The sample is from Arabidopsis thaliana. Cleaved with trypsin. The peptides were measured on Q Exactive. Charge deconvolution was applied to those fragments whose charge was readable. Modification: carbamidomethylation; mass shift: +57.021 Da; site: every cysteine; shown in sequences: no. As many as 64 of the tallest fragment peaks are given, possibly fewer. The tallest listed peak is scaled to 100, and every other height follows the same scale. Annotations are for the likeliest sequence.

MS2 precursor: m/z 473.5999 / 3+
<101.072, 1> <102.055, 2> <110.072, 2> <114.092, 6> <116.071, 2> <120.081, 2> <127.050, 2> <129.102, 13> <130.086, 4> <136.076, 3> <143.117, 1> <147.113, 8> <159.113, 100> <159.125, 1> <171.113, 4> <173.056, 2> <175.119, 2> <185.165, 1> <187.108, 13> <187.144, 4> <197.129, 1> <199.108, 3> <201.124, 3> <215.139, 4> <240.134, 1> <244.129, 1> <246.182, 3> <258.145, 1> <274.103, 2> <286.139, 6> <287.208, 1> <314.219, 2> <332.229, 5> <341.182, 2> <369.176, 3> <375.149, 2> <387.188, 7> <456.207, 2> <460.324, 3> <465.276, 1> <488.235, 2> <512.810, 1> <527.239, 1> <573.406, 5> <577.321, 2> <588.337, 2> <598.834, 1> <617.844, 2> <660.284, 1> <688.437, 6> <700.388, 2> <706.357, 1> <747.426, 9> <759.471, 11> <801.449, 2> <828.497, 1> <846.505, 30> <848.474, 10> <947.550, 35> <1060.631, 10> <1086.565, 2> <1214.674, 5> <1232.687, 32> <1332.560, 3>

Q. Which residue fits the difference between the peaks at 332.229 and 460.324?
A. Observed 128.095, residue mass 128.095, matched to lysine (K).

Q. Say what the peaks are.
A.
m/z 159.113: a2
m/z 947.550: y9
m/z 1232.687: y12
m/z 846.505: y8
m/z 187.108: b2
m/z 129.102: y1-H2O
m/z 759.471: y7
m/z 1060.631: y10
m/z 147.113: y1
m/z 387.188: int GDLT
m/z 286.139: int GDL
m/z 688.437: y6
m/z 573.406: y5
m/z 1214.674: y12-H2O
m/z 332.229: y3
m/z 187.144: int LT-CO
m/z 130.086: y1-NH3
m/z 215.139: int LT
m/z 460.324: y4
m/z 588.337: y11++
m/z 314.219: y3-H2O
m/z 274.103: int SAD
m/z 173.056: int GD
m/z 375.149: int TSAD
m/z 197.129: int LT-H2O
m/z 465.276: y9-H2O++
m/z 244.129: b3
m/z 828.497: y8-H2O
m/z 287.208: y5++

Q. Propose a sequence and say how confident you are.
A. SVGDLTSADLKGKK (firm)

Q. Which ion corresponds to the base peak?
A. The identity of the m/z 159.113 peak is a2: the first 2 residues (SV), charge 1+, minus CO.

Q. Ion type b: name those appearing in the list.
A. b2 and b3.

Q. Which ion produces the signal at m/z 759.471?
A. What appears at m/z 759.471 is y7, namely the last 7 residues (ADLKGKK), charge 1+.